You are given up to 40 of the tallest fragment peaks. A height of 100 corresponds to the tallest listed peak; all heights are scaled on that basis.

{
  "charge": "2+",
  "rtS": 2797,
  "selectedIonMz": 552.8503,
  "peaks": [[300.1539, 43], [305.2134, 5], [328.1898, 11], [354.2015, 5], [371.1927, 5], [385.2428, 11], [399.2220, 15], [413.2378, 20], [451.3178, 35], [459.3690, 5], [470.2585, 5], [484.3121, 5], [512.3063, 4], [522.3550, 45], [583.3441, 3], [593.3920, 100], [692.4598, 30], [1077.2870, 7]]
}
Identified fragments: [(451.32, "y1 +K[TMTpro]"), (522.36, "y2 +A"), (593.39, "y3 +A"), (692.46, "y4 +V"), (300.15, "b3 +ALD"), (413.24, "b4 +L"), (512.31, "b5 +V"), (583.34, "b6 +A"), (385.24, "a4"), (484.31, "a5"), (399.22, "internal DLVA"), (305.21, "whole tag")]
Candidate: ALDLVAAK[TMTpro], confident
Precursor mass error: -1.3 ppm; Bonds covered: 5 of 7; Source protein: 26S proteasome non-ATPase regulatory subunit 3 (PSMD3, O43242)

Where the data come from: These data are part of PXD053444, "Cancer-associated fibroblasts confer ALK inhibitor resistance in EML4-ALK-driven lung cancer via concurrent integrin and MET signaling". The sample comes from Homo sapiens. Sample details: run type: fraction series; extract: whole proteome (no phospho-enrichment); tmt channels: vehicle (DMSO) or ALK inhibitor (AL1), monoculture or coculture with fibroblasts, 4 replicates each; fraction: 12. The protein sample was treated with trypsin for digestion. Instrument = Q Exactive.